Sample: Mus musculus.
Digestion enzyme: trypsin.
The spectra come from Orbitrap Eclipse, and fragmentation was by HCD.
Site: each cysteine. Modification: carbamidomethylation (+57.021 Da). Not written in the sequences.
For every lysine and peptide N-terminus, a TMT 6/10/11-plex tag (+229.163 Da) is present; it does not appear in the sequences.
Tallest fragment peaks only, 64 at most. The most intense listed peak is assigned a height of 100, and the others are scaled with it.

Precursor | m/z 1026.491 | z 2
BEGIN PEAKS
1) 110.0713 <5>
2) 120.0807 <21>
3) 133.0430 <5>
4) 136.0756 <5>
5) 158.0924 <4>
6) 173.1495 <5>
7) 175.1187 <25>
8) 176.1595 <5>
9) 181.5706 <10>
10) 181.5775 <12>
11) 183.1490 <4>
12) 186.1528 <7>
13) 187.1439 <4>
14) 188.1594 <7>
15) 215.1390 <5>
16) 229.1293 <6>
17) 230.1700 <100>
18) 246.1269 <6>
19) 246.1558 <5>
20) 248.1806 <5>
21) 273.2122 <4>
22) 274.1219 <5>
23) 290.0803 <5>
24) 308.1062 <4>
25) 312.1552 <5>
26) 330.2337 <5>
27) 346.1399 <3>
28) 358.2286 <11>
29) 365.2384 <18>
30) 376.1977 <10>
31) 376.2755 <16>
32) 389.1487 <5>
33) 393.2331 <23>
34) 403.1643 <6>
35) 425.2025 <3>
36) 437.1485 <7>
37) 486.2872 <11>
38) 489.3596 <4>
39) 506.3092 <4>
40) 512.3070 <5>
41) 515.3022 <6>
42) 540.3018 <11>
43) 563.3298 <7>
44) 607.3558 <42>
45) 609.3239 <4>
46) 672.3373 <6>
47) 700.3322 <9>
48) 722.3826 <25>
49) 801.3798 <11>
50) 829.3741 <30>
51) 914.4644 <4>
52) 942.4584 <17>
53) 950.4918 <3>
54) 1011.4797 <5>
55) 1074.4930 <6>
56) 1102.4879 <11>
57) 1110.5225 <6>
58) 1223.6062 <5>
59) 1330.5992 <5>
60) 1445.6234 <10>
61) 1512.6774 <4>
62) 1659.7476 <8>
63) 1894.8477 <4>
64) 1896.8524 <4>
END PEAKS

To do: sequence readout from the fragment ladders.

Precursor (2+) at m/z 1026.491: neutral mass 2050.967 Da.

We read the y series from the C-terminus, starting from water plus a proton (19.018):
y1 175.1187: +156.1009 = R
y2 246.1558: +71.0371 = A
y4 506.3092: +260.1534 = a gap consistent with F + L/I
y5 607.3558: +101.0466 = T
y6 722.3826: +115.0268 = D
y8 950.4918: +228.1092 = a gap consistent with D + L/I, or E + V, or M + P
y9 1110.5225: +160.0307 = C(+57.02)
y10 1223.6062: +113.0837 = L/I
y12 1512.6774: +289.0712 = a gap consistent with C(+57.02) + E
Beyond the last y ion, up to the whole peptide (MH+): 539.30 = a gap consistent with F + Y, after taking off the terminal +229.16

Beginning at a proton (1.007), read the b ions from the N-terminus:
b1 393.2331: +392.2258 = Y with the terminal +229.16
b2 540.3018: +147.0687 = F
b3 700.3322: +160.0304 = C(+57.02)
b4 829.3741: +129.0419 = E
b5 942.4584: +113.0843 = L/I
b6 1102.4879: +160.0295 = C(+57.02)
b8 1330.5992: +228.1113 = a gap consistent with D + L/I, or E + V, or M + P
b9 1445.6234: +115.0242 = D
b11 1659.7476: +214.1242 = a gap consistent with L/I + T
MH+ less water exceeds the last b ion by 374.22, corresponding to a gap that this step does not resolve

From b 1659.7476, y 506.3092 and the neutral mass: 113.07 = L/I
From b 1659.7476, y 246.1558 and the neutral mass: 147.08 = F

Together the steps give YFCELC[228.1113 Da]DTLFAR, with each open stretch written as its mass. Each L may be isoleucine.

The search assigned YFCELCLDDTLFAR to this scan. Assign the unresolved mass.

LD accounts for the 228.1113 gap (calc. 228.111).
Whole peptide: calculated 2050.970 Da, measured 2050.967.

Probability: 0.99
What each peak is:
* 120.0807 = imm(F)
* 133.0430 = imm(C(cam))
* 136.0756 = imm(Y)
* 158.0924 = y(1)-NH3
* 175.1187 = y(1)
* 187.1439 = int. TL-CO
* 215.1390 = int. TL
* 229.1293 = y(2)-NH3
* 230.1700 = tag ion
* 246.1269 = int. LC-CO
* 246.1558 = y(2)
* 274.1219 = int. LC
* 290.0803 = int. CE
* 308.1062 = int. FC
* 365.2384 = a(1)
* 376.1977 = y(3)-NH3
* 389.1487 = int. CLD
* 393.2331 = b(1)
* 403.1643 = int. CEL
* 437.1485 = int. FCE
* 506.3092 = y(4)
* 512.3070 = a(2)
* 540.3018 = b(2)
* 607.3558 = y(5)
* 672.3373 = a(3)
* 700.3322 = b(3)
* 722.3826 = y(6)
* 801.3798 = a(4)
* 829.3741 = b(4)
* 914.4644 = a(5)
* 942.4584 = b(5)
* 950.4918 = y(8)
* 1074.4930 = a(6)
* 1102.4879 = b(6)
* 1110.5225 = y(9)
* 1223.6062 = y(10)
* 1330.5992 = b(8)
* 1445.6234 = b(9)
* 1512.6774 = y(12)
* 1659.7476 = b(11)